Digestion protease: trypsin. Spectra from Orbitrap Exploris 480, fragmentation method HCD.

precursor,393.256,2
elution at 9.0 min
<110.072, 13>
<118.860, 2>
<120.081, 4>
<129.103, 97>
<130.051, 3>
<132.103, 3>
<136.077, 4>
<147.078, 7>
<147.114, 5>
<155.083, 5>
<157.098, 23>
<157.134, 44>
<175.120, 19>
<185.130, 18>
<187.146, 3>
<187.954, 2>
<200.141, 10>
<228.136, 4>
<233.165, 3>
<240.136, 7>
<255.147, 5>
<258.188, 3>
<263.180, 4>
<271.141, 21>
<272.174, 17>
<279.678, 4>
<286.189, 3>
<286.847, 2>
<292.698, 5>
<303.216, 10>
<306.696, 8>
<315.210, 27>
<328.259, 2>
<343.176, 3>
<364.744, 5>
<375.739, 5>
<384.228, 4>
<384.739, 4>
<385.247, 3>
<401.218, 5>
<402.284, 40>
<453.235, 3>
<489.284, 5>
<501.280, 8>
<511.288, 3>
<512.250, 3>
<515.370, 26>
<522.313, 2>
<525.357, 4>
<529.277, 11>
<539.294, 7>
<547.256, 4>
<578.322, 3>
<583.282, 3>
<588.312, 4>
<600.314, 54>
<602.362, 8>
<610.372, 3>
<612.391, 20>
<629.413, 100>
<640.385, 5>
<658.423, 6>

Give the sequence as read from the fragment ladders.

In neutral form, the 2+ precursor at m/z 393.256 has a mass of 784.497 Da.

In the y series, reading runs from the C-terminus and begins at water plus a proton (19.018):
y1 175.120: +156.102 = R
y2 303.216: +128.096 = K
y3 402.284: +99.068 = V
y4 515.370: +113.086 = L/I
y5 629.413: +114.043 = N
Last y -> MH+ (whole peptide): 156.09 = possibly R, or G + V

b ladder, starting at 1.007 for a proton, read from the N-terminus:
b ion 157.098: +156.091 = possibly R, or G + V
b ion 271.141: +114.043 = N
b ion 384.228: +113.087 = L/I
Interval from the last b ion to the full peptide (MH+ less H2O): 383.27 = a stretch that the mass alone does not identify

These steps get as far as <156.091>NLVKR, leaving the gaps open. L = Leu or Ile.

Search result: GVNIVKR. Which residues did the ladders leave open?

156.091 Da is GV, whose residues add up to 156.090.
Calculated mass 784.492 Da; observed 784.497 Da.

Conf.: 99%
Peaks accounted for: a2 = 129.103 | b2 = 157.098 | y1 = 175.120 | NI-CO internal = 200.141 | NI internal = 228.136 | y4++ = 258.188 | b3 = 271.141 | y2-NH3 = 286.189 | y2 = 303.216 | y5-NH3++ = 306.696 | y5++ = 315.210 | y6++ = 364.744 | b4 = 384.228 | precursor-NH3++ = 384.739 | y3 = 402.284 | y4 = 515.370 | y5-NH3 = 612.391 | y5 = 629.413